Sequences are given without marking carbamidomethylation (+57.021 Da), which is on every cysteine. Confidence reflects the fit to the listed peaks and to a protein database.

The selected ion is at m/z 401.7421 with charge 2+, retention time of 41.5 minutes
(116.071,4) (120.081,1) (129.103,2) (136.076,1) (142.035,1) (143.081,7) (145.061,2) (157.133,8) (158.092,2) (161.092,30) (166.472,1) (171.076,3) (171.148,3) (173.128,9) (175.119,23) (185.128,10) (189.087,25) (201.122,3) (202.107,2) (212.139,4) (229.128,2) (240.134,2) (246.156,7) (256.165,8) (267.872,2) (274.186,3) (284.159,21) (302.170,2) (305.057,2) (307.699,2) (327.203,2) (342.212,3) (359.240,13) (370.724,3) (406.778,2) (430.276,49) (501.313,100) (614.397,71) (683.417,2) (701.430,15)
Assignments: 175.119 is y1 +R, 246.156 is y2 +A, 359.240 is y3 +L, 430.276 is y4 +A, 501.313 is y5 +A, 614.397 is y6 +L, 307.699 is y6++, 701.430 is y7 +S, 189.087 is b2 +TS, 302.170 is b3 +L, 158.092 is y1-NH3, 229.128 is y2-NH3, 342.212 is y3-NH3, 683.417 is y7-H2O, 171.076 is b2-H2O, 284.159 is b3-H2O, 161.092 is a2, 143.081 is int AA, 157.133 is int LA-CO, 173.128 is int SL-CO, 185.128 is int LA, 201.122 is int SL, 256.165 is int LAA, 327.203 is int AALA
Best candidate: TSLAALAR - firm, 99%
Calculated mass: 801.4709 Da
Cleavages seen: 7 of 7

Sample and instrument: The sample derives from Homo sapiens. Acquired with HCD fragmentation.